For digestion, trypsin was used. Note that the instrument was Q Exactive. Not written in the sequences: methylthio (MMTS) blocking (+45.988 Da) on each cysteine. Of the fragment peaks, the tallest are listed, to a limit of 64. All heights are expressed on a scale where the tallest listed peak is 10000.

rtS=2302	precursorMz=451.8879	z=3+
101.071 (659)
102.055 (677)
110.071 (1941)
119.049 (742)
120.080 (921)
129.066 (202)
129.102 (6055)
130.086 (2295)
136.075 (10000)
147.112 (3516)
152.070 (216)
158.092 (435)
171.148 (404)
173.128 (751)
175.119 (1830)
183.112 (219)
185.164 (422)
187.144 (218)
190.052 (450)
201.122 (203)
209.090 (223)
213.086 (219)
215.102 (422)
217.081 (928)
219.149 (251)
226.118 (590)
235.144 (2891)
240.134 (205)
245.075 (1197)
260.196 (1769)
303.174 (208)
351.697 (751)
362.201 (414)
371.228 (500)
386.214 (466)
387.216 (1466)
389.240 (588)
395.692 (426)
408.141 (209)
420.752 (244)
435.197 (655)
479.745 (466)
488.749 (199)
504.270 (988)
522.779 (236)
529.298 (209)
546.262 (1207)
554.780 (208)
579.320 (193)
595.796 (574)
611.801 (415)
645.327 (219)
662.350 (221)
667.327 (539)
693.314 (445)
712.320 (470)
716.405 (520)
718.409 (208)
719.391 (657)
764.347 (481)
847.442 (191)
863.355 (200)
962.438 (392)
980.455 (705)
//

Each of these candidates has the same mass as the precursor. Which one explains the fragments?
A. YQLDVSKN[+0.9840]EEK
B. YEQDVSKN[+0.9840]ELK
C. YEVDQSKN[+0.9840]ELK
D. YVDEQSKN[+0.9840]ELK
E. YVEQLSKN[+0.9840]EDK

(D)
Tally of matched b and y ions: 2 for A, 6 for B, 7 for C, 9 for D and 3 for E.

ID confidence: 99%
Interpreted peaks:
101.071,Q immonium
102.055,E immonium
129.102,y1-H2O
130.086,y1-NH3
136.075,Y immonium
147.112,y1
215.102,int VD
217.081,int DE-CO
235.144,a2
245.075,int DE
260.196,y2
371.228,y3-H2O
389.240,y3
479.745,y8-H2O++
488.749,y8++
504.270,y4
546.262,y9++
595.796,y10++
719.391,y6
847.442,y7